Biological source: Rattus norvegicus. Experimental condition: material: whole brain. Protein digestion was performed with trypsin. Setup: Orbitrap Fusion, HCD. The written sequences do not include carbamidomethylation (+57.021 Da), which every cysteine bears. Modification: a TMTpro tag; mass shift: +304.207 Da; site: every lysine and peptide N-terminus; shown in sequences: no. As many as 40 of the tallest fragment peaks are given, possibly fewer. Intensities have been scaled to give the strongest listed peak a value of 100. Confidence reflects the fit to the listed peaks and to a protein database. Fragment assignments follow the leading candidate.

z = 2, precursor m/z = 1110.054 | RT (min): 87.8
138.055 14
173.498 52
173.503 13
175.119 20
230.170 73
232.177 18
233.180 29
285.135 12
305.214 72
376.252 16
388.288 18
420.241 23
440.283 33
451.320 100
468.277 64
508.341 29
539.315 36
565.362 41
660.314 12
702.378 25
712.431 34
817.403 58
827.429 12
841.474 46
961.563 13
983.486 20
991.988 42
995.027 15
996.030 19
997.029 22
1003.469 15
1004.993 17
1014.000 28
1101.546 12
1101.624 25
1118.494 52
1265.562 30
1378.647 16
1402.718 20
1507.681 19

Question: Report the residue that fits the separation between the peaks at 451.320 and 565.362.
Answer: The residue mass of asparagine (N) is 114.043, which matches the gap of 114.042.

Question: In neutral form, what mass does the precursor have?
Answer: Evaluating 2 × (m/z − 1.00728) gives 2218.093 Da.

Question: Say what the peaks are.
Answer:
305.214,cleaved tag
440.283,a1
451.320,y1
468.277,b1
539.315,b2
565.362,y2
702.378,b3
712.431,y3
817.403,b4
841.474,y4
1003.469,b6
1101.546,precursor-NH3 2+
1101.624,y6
1118.494,b7
1265.562,b8
1378.647,b9
1402.718,y9
1507.681,b10

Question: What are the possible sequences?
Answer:
1. YAYDGEDFIEFNK (confidence 0.90)

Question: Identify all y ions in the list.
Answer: y1, y2, y3, y4, y6 and y9.

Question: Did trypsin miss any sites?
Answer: No site was missed.